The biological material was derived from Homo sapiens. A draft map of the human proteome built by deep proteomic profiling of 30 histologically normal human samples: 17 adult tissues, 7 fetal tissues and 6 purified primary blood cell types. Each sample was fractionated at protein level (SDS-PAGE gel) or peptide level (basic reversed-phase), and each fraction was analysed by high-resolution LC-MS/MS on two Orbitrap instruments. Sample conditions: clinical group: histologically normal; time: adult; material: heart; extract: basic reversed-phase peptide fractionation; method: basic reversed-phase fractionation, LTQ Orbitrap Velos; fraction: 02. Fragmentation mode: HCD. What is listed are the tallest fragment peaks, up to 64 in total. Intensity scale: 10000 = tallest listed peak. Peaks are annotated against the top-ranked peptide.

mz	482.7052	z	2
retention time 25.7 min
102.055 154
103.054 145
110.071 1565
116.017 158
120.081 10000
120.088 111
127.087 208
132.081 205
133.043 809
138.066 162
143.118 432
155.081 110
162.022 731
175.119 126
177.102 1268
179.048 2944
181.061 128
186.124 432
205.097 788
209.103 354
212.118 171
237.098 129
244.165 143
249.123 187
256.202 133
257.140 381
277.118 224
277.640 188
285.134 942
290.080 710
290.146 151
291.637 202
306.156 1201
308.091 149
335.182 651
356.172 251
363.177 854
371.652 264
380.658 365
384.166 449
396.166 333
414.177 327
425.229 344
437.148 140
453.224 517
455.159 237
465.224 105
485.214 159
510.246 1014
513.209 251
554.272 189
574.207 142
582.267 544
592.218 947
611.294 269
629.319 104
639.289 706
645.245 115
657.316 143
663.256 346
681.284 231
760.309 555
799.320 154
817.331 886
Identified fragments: 179.048 y1+, 308.091 y2+, 455.159 y3+, 592.218 y4+, 663.256 y5+, 760.309 y6+, 380.658 y6++, 817.331 y7+, 205.097 b2+, 510.246 b5+, 657.316 b6+, 290.080 y2-H2O+, 437.148 y3-H2O+, 574.207 y4-H2O+, 645.245 y5-H2O+, 371.652 y6-H2O++, 799.320 y7-H2O+, 177.102 a2+, 629.319 a6+, 127.087 int GP-CO, 155.081 int GP, 209.103 int AH, 249.123 int FE-CO, 257.140 int HF-CO, 277.118 int FE, 285.134 int HF, 306.156 int PAH, 356.172 int AHF, 363.177 int GPAH, 396.166 int HFE-H2O, 414.177 int HFE, 453.224 int PAHF, 485.214 int AHFE, 582.267 int PAHFE, 102.055 imm(E), 110.071 imm(H), 120.081 imm(F), 133.043 imm(C(cam))
ID: FGPAHFEC(cam) (prob. 0.99)
PTMs: carbamidomethylation on C8; Elemental formula: C44H57N11O12S; Calculated mass: 963.3909 Da; Error: +5.1 ppm; Bonds covered: 7 of 7; Source protein: Titin (TTN, Q8WZ42); Organism: Homo sapiens; Observed mass: 963.396 Da